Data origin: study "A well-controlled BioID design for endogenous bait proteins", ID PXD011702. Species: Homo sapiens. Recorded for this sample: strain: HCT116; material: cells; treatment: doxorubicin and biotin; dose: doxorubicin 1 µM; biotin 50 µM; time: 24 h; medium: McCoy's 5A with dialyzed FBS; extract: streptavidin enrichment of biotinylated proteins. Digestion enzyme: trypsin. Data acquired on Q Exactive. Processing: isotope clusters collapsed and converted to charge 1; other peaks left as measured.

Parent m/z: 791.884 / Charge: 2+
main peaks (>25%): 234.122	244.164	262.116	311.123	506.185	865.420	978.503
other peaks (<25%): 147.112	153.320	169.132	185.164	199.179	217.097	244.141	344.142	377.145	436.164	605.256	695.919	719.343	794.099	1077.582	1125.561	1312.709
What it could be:
- NFDEVISCFANVPK: almost certain
Modified residues: none | Formula: C71H107N17O22S | Protein match: Acetyl-CoA carboxylase 2 (ACACB, O00763) | Position in protein: 1381-1394 | Neutral mass: 1581.753 Da | Order taken from the database: N1-F2, S7-V12
Peaks accounted for:
mz,ion
147.112,y1 +K
244.164,y2 +P
865.420,y8
978.503,y9 +I
1077.582,y10 +V
262.116,b2 +NF
377.145,b3 +D
506.185,b4 +E
605.256,b5 +V
234.122,a2
344.142,internal DEV
436.164,internal CFAN